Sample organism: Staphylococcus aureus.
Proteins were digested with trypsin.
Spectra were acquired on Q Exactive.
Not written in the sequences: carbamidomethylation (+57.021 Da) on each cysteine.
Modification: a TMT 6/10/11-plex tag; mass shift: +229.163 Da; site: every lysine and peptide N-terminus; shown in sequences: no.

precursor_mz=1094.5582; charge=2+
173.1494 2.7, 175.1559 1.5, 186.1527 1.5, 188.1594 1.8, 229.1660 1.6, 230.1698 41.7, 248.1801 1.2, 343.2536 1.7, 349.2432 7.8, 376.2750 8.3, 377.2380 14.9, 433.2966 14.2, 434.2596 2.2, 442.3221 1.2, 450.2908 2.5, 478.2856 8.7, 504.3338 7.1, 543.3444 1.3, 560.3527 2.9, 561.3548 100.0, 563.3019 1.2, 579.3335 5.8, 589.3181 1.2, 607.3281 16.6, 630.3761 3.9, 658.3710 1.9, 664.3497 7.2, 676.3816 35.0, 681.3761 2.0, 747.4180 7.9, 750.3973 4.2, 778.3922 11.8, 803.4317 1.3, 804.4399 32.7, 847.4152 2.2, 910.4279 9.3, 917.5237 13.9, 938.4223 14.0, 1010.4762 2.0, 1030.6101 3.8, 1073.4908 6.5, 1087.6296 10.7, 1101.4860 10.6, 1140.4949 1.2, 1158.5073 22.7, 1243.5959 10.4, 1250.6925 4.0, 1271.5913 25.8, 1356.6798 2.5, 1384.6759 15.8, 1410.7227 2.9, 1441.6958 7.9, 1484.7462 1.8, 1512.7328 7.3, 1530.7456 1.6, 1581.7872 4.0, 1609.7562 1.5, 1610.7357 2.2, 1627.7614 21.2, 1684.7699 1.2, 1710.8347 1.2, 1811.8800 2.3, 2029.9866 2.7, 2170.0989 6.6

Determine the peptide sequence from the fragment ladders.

The neutral mass of the precursor (m/z 1094.5582, 2+) is 2187.102 Da.

In the y series, reading runs from the C-terminus and begins at water plus a proton (19.018):
y1 376.2750: +357.2572 = K(+229.16)
y2 433.2966: +57.0216 = G
y3 504.3338: +71.0372 = A
y4 561.3548: +57.0210 = G
y5 676.3816: +115.0268 = maybe D
y6 747.4180: +71.0364 = A
y7 804.4399: +57.0219 = G
y8 917.5237: +113.0838 = L/I
y9 1030.6101: +113.0864 = L/I
y10 1087.6296: +57.0195 = G
y11 1250.6925: +163.0629 = Y
y12 1410.7227: +160.0302 = C(+57.02)
y14 1581.7872: +171.0645 = possibly G + N
y15 1710.8347: +129.0475 = E
y16 1811.8800: +101.0453 = T
Interval from the last y ion to the full peptide (MH+): 376.23 = F with the terminal +229.16

b fragments, read from the N-terminus, starting with one proton (1.007):
b1 377.2380: +376.2307 = F with the terminal +229.16
b2 478.2856: +101.0476 = T
b3 607.3281: +129.0425 = E
b4 664.3497: +57.0216 = G
b5 778.3922: +114.0425 = N
b6 938.4223: +160.0301 = C(+57.02)
b7 1101.4860: +163.0637 = Y
b8 1158.5073: +57.0213 = G
b9 1271.5913: +113.0840 = L/I
b10 1384.6759: +113.0846 = L/I
b11 1441.6958: +57.0199 = G
b12 1512.7328: +71.0370 = A
b13 1627.7614: +115.0286 = maybe D
b14 1684.7699: +57.0085 = G
Mass difference, last b ion to MH+ minus H2O: 485.33 = possibly K(+229.16) + Q

Reading, N- to C-terminus: FTEGNCYGLLGA[115.0286 Da]GAGK (unresolved stretches are given as masses). Leu and Ile weigh the same, so both are written L.

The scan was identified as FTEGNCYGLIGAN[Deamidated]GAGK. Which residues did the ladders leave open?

115.0286 = N[Deamidated] (calculated 115.027)
Whole peptide: calculated 2187.104 Da, measured 2187.102.

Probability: 99%
Marked peaks:
| m/z | ion |
|---|---|
| 230.1698 | tag ion |
| 349.2432 | a1 |
| 376.2750 | y1 |
| 377.2380 | b1 |
| 433.2966 | y2 |
| 450.2908 | a2 |
| 478.2856 | b2 |
| 504.3338 | y3 |
| 543.3444 | y4-18 |
| 561.3548 | y4 |
| 579.3335 | a3 |
| 589.3181 | b3-18 |
| 607.3281 | b3 |
| 664.3497 | b4 |
| 676.3816 | y5 |
| 747.4180 | y6 |
| 750.3973 | a5 |
| 778.3922 | b5 |
| 804.4399 | y7 |
| 910.4279 | a6 |
| 917.5237 | y8 |
| 938.4223 | b6 |
| 1030.6101 | y9 |
| 1073.4908 | a7 |
| 1087.6296 | y10 |
| 1101.4860 | b7 |
| 1140.4949 | b8-18 |
| 1158.5073 | b8 |
| 1243.5959 | a9 |
| 1250.6925 | y11 |
| 1271.5913 | b9 |
| 1356.6798 | a10 |
| 1384.6759 | b10 |
| 1410.7227 | y12 |
| 1441.6958 | b11 |
| 1484.7462 | a12 |
| 1512.7328 | b12 |
| 1581.7872 | y14 |
| 1609.7562 | b13-18 |
| 1610.7357 | b13-17 |
| 1627.7614 | b13 |
| 1684.7699 | b14 |
| 1710.8347 | y15 |
| 1811.8800 | y16 |